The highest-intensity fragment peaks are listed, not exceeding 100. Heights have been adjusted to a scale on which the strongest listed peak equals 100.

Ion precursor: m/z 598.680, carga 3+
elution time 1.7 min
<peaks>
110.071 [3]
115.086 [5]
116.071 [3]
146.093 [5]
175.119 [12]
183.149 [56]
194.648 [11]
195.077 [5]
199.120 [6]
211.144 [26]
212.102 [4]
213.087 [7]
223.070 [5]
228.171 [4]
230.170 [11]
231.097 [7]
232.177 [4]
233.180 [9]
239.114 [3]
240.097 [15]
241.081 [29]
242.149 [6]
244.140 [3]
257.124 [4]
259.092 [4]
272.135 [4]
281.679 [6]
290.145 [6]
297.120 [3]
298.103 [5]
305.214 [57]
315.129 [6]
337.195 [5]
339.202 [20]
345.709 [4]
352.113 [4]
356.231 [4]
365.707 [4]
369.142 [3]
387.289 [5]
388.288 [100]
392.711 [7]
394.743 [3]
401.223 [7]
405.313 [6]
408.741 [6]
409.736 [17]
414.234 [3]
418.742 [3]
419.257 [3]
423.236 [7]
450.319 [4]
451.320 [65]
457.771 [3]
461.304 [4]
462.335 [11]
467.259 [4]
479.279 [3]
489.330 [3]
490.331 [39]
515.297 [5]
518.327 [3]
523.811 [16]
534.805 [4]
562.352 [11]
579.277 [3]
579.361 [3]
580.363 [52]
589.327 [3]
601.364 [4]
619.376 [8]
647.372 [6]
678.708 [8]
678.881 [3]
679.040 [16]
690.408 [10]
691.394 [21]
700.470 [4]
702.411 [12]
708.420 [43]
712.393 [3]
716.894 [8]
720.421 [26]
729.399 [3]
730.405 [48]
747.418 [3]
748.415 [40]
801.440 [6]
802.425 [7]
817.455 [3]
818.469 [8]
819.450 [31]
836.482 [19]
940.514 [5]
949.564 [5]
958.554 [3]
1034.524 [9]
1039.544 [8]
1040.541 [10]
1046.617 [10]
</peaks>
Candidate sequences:
#1 EEGK(tmtpro)PLQQEK(tmtpro)	99%
Mods: a TMTpro tag on K4 and a TMTpro tag on K10
Intensity explained: 64%
Bond coverage: 7 of 9
Protein match: Neurofilament medium polypeptide (NEFM, P07197)
Species: Homo sapiens
Precursor neutral mass: 1793.018 Da
Residues the ladder does not order: G3-K4
Peak annotations:
  451.32 y1
  305.21 tag ion
  183.15 internal-PL-CO
  580.36 y2
  730.41 b4-H2O
  708.42 y3
  748.42 b4
  490.33 internal-GK(tmtpro)
  819.45 y4-NH3
  241.08 b2-H2O
  211.14 internal-PL
  720.42 a4
  691.39 y3-NH3
  339.20 internal-PLQ
  836.48 y4
  409.74 y4-H2O^2
  523.81 y6^2
  562.35 y2-H2O
  462.34 internal-GK(tmtpro)-CO
  690.41 y3-H2O
  1046.62 y6
  619.38 internal-EGK(tmtpro)
  818.47 y4-H2O
  423.24 b5^2
  231.10 a2
  281.68 y2-H2O^2
  242.15 internal-LQ
  949.56 y5
  515.30 y6-NH3^2
  298.10 b3-H2O
  365.71 b4-H2O^2
  601.36 internal-EGK(tmtpro)-H2O
  259.09 b2
  467.26 internal-PLQQ
  257.12 internal-QQ
  534.81 b7-H2O^2
  700.47 internal-GK(tmtpro)PL
  345.71 y3-H2O^2
  418.74 y4^2
  414.23 b5-H2O^2
  958.55 b6

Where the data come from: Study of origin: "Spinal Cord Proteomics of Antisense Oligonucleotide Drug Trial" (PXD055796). The analysed material came from Homo sapiens. The sample: run type: fraction series; material: spinal cord tissue; extract: high-pH reversed-phase peptide fraction; fraction: 56. Digestion: trypsin. The mass spectrometer used was Orbitrap Astral, with HCD as the fragmentation method.